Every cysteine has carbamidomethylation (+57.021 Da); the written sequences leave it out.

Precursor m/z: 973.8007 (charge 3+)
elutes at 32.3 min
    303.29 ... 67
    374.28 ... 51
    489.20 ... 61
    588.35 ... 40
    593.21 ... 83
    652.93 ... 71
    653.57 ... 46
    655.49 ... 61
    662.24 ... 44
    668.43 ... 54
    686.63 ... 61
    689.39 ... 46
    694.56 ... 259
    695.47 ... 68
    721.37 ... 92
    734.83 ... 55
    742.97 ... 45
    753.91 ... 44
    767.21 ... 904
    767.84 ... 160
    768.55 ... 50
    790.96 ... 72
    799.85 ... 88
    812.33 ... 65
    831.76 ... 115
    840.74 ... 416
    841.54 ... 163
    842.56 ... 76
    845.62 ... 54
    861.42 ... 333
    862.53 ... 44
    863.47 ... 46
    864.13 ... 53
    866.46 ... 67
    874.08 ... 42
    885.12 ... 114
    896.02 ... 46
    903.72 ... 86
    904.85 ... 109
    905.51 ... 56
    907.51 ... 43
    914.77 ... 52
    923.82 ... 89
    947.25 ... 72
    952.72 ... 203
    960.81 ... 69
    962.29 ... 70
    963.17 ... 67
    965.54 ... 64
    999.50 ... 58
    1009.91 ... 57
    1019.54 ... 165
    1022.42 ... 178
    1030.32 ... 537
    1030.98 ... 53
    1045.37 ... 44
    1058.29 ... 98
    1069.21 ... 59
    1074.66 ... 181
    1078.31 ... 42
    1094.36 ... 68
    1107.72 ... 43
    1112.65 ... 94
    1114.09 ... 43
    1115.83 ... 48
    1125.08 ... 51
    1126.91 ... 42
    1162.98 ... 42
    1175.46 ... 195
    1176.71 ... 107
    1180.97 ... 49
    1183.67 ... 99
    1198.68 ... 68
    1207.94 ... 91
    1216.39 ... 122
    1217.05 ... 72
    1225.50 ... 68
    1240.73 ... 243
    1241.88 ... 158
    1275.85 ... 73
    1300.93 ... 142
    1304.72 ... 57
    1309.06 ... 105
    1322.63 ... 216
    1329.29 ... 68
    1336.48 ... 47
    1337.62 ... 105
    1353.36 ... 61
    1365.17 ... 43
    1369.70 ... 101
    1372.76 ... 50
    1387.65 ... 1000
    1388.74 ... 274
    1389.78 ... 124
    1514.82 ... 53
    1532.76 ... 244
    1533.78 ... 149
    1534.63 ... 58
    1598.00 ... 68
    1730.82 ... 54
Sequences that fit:
* LAALGQNDTDLQM(+15.99)PIM(+15.99)TNVGDEAWGVK: confident
Chemical formula: C124H199N33O44S2
Precursor mass error: +0.4 ppm
Explained intensity: 57%
Cleavages seen: 16 of 26
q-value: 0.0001
Protein match: Acetyl-CoA decarbonylase/synthase complex subunit delta (acsD, A0AAC9QTQ6)
Protein positions: 227-253
Measured neutral mass: 2918.380 Da
Stretches of unproven order: L1-Q6, T9-D10, N18-V19, G20-D21, E22-A23, V26-K27
What each peak is:
- y3, 303.29
- y11(2+), 588.35
- b7, 668.43
- y6, 689.39
- b13(2+), 694.56
- b14(2+), 742.97
- y14(2+), 767.21
- b15(2+), 799.85
- y15(2+), 840.74
- y8, 861.42
- y8 iso1, 862.53
- b9-H2O, 866.46
- y16(2+), 904.85
- b17(2+), 923.82
- b10, 999.50
- b19(2+), 1030.32
- y19(2+), 1069.21
- y10, 1074.66
- b11, 1112.65
- y11, 1175.46
- y21(2+), 1183.67
- b23(2+), 1216.39
- b12, 1240.73
- b12 iso1, 1241.88
- b24(2+), 1309.06
- y12, 1322.63
- b25(2+), 1337.62
- b13-H2O, 1369.70
- b13, 1387.65
- b13 iso1, 1388.74
- y14, 1532.76
- y14 iso1, 1533.78

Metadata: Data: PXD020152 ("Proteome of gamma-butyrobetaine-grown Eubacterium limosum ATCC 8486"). The biological material was derived from Eubacterium limosum. Proteome of Eubacterium limosum grown on gamma-butyrobetaine to identify enzymes for its demethylation. Four biological replicate cultures were analyzed; comparison to lactate-grown cells comes from earlier datasets. The peptides come from proteins digested with trypsin. The measurements were made on Orbitrap Fusion. Low-resolution MS/MS; allow 0.5 m/z on fragment masses.